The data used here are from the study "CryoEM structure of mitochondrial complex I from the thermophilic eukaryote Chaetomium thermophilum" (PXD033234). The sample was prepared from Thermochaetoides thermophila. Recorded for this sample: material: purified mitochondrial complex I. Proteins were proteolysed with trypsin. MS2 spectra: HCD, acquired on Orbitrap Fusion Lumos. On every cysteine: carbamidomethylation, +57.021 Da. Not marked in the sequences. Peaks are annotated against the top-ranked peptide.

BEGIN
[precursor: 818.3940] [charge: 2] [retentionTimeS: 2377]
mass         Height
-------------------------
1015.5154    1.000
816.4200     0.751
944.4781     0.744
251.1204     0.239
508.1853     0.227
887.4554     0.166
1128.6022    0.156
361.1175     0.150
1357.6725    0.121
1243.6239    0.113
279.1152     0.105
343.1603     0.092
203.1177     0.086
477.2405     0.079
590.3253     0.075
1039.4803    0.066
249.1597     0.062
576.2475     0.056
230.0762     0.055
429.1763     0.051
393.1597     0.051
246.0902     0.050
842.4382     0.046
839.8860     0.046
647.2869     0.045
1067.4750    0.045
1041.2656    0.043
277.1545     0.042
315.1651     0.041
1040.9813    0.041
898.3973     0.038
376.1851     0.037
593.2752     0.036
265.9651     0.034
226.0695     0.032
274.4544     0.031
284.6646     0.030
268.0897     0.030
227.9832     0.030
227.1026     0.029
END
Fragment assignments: y5 477.2405, y6 590.3253, y8 816.4200, y9 887.4554, y10 944.4781, y11 1015.5154, y12 1128.6022, y13 1243.6239, y14 1357.6725, b2 279.1152, b3 393.1597, b4 508.1853, a2 251.1204, int. PE 227.1026, int. ND 230.0762, int. MN 246.0902, int. NDI 343.1603, int. MND 361.1175
Assignment: FMNDIAGAPELGSTGR [secure]
Formula: C69H110N20O24S; Calculated monoisotopic mass: 1634.7723 Da; Bond coverage: 9 of 15; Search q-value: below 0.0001; Observed mass: 1634.773 Da; Residues the ladder does not order: F1-M2, P9-E10, G12-R16